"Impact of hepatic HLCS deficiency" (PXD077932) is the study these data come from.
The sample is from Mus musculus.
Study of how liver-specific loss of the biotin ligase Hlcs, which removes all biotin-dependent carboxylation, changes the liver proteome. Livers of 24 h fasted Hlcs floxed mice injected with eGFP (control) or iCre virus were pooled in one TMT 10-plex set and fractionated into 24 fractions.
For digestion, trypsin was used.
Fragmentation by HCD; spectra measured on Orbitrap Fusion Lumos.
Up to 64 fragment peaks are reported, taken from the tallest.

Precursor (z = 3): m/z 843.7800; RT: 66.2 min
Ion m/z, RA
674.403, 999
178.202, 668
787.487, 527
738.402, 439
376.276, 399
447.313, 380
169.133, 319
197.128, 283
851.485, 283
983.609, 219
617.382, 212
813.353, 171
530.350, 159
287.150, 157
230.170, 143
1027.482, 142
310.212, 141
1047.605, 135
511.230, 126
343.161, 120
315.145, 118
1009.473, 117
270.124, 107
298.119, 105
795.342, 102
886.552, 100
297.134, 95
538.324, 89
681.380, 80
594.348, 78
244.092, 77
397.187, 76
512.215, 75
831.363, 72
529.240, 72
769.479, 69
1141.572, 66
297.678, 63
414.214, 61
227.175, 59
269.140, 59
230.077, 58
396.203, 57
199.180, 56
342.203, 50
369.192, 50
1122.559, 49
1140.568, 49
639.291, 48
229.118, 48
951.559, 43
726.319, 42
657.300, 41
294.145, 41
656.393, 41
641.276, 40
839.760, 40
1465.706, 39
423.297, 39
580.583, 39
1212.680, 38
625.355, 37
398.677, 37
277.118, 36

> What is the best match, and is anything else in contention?
QWVDQSSPVLLDNPVLGSM(ox)AK(tmt) (99%)

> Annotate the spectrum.
m/z 674.403: y5-CH4SO
m/z 787.487: y6-CH4SO
m/z 738.402: y5
m/z 376.276: y1
m/z 447.313: y2
m/z 169.133: internal-PV-CO
m/z 197.128: internal-PV
m/z 851.485: y6
m/z 983.609: y8-CH4SO
m/z 617.382: y4-CH4SO
m/z 813.353: b7-H2O
m/z 530.350: y3-CH4SO
m/z 287.150: a2
m/z 230.170: tag ion
m/z 1027.482: b9
m/z 310.212: internal-PVL
m/z 1047.605: y8
m/z 511.230: b4-H2O
m/z 343.161: internal-VDQ
m/z 315.145: b2
m/z 1009.473: b9-H2O
m/z 298.119: b2-NH3
m/z 886.552: y7-CH4SO
m/z 297.134: b2-H2O
m/z 538.324: internal-PVLLD
m/z 681.380: y4
m/z 594.348: y3
m/z 244.092: internal-DQ
m/z 397.187: b3-NH3
m/z 512.215: b4-NH3
m/z 831.363: b7
m/z 529.240: b4
m/z 1141.572: b10 isotope
m/z 297.678: y3++
m/z 414.214: b3
m/z 227.175: internal-LL
m/z 230.077: internal-DN
m/z 396.203: b3-H2O
m/z 199.180: internal-LL-CO
m/z 342.203: internal-LLD
m/z 1122.559: b10-H2O
m/z 1140.568: b10
m/z 639.291: b5-H2O
m/z 229.118: internal-LD
m/z 726.319: b6-H2O
m/z 657.300: b5
m/z 1465.706: b13-NH3
m/z 423.297: internal-PVLL
m/z 1212.680: y10-CH4SO